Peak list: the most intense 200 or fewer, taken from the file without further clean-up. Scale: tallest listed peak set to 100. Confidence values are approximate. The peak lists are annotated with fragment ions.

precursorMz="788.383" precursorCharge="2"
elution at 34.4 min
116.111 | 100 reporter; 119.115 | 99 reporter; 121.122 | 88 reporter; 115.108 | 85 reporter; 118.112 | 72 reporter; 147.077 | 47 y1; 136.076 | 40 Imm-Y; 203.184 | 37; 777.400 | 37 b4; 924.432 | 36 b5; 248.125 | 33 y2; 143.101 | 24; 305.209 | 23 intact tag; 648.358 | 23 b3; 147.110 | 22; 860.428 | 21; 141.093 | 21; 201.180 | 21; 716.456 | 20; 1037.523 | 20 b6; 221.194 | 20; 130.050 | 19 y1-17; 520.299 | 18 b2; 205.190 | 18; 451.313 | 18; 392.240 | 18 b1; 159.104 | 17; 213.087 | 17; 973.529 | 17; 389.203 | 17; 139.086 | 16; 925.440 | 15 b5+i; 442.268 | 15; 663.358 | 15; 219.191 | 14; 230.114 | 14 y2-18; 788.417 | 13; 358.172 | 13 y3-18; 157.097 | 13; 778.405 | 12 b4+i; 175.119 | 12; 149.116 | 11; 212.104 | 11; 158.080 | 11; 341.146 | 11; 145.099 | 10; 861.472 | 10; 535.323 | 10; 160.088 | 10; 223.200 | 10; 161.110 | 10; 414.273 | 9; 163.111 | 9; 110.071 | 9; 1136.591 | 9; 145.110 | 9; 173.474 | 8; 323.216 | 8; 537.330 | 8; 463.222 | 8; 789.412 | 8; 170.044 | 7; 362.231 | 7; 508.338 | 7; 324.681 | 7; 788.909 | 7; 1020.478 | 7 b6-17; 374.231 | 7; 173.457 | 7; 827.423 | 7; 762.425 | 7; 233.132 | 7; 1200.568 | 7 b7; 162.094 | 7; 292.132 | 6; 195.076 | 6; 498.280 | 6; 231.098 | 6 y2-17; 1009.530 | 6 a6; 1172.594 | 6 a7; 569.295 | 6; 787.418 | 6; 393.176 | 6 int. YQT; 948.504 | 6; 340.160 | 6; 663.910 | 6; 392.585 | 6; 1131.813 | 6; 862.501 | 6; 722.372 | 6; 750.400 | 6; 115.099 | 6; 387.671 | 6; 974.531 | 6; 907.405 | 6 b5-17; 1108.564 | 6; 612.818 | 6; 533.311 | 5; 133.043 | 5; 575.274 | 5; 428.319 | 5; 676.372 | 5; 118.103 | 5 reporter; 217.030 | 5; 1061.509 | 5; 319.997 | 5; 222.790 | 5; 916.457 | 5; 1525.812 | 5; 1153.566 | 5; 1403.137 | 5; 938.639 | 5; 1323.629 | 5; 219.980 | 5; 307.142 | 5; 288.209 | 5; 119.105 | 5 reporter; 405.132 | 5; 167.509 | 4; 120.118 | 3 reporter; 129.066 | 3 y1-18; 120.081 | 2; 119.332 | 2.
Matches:
1. [+304.2054]-SQQEM[+15.9949]LYQTQ 99%
Formula: C59[13C]7H106N17[15N]O24S; Theoretical neutral mass: 1574.7553 Da; Matched intensity: 50%; Cleavages seen: 9 of 9; Measured neutral mass: 1574.751 Da; Specificity: one end was not made by the enzyme

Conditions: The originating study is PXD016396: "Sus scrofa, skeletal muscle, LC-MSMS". The analysed material came from Sus scrofa domesticus. Experimental condition: run type: fraction series; strain: Duroc x Landrace x Large White crossbred; material: longissimus dorsi skeletal muscle; multiplexed diets: control (1.31% lysine), lysine deficiency (0.83% lysine), lysine rescue, pooled reference; fraction: 8. The enzyme used for digestion was trypsin. Spectra were acquired by HCD fragmentation; the instrument was Orbitrap Fusion.